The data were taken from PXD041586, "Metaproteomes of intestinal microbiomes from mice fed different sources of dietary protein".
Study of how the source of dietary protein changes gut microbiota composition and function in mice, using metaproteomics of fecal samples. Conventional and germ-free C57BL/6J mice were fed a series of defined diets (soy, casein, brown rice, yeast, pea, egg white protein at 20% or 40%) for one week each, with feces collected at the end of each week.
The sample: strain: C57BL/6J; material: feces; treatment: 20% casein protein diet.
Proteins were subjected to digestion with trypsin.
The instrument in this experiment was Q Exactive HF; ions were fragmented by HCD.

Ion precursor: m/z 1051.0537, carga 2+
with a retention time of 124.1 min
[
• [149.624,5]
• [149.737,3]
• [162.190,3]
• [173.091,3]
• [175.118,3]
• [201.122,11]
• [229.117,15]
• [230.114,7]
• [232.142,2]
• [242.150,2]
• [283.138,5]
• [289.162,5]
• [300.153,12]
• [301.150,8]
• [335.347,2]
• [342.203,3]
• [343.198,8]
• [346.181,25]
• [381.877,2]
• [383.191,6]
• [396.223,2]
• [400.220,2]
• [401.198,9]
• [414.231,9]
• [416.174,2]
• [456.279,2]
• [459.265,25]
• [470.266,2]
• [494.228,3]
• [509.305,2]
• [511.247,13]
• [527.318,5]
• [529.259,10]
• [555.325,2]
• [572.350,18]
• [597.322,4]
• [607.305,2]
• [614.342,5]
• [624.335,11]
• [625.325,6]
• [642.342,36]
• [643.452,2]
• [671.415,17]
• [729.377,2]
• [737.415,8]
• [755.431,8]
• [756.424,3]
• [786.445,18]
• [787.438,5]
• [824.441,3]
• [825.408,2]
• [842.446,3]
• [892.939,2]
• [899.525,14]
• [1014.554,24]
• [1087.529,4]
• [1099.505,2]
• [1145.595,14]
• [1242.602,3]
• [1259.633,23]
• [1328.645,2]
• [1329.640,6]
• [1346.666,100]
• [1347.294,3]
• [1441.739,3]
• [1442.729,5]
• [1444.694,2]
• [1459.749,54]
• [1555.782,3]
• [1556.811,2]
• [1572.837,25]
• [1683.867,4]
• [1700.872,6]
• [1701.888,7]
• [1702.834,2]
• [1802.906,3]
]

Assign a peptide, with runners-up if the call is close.
DIATQLISNMDIDVILGGGR - secure, 99%

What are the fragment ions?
{"y13+": 1346.666, "y14+": 1459.749, "b6+": 642.342, "y5+": 459.265, "y4+": 346.181, "y15+": 1572.837, "y10+": 1014.554, "y12+": 1259.633, "y6+": 572.350, "y8+": 786.445, "y7+": 671.415, "b2+": 229.117, "y9+": 899.525, "y11+": 1145.595, "b5-H2O+": 511.247, "b3+": 300.153, "a2+": 201.122, "b6-H2O+": 624.335, "b5+": 529.259, "int IATQ": 414.231, "b4+": 401.198, "b7+": 755.431, "int ATQ": 301.150, "int TQL": 343.198, "b7-H2O+": 737.415, "int TQ": 230.114, "y16+ iso1": 1701.888, "y16+": 1700.872, "b4-H2O+": 383.191, "y13-NH3+": 1329.640, "int ATQ-H2O": 283.138, "y14-NH3+": 1442.729, "y3+": 289.162, "b10+": 1087.529, "y16-NH3+": 1683.867, "int AT": 173.091, "y12-NH3+": 1242.602, "b8-H2O+": 824.441, "y14-H2O+": 1441.739, "y1+": 175.118, "y13-H2O+": 1328.645, "y2+": 232.142, "y6-NH3+": 555.325, "int TQLI": 456.279, "int QL": 242.150}